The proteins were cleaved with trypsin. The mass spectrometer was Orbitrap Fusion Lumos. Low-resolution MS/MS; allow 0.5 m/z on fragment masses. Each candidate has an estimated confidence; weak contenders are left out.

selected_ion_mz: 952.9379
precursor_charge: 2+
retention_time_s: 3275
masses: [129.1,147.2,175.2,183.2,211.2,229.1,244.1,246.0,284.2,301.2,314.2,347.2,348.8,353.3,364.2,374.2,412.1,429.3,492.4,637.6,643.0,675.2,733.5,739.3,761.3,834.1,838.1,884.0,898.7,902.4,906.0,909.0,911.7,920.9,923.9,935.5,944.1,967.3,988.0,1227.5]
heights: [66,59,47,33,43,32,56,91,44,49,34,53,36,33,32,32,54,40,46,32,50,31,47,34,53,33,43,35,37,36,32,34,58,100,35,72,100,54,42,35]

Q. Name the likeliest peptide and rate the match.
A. M[Oxidation]SEKGEFLEVSEYNAR, probability 0.99

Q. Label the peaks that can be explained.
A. {"y1": 175.2, "y2": 246.0, "b3": 364.2, "y6": 739.3, "y7": 838.1, "precursor-H2O^2": 944.1, "y8": 967.3, "y10": 1227.5}

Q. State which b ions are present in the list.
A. b3.

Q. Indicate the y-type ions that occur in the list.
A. y1, y2, y6, y7, y8 and y10.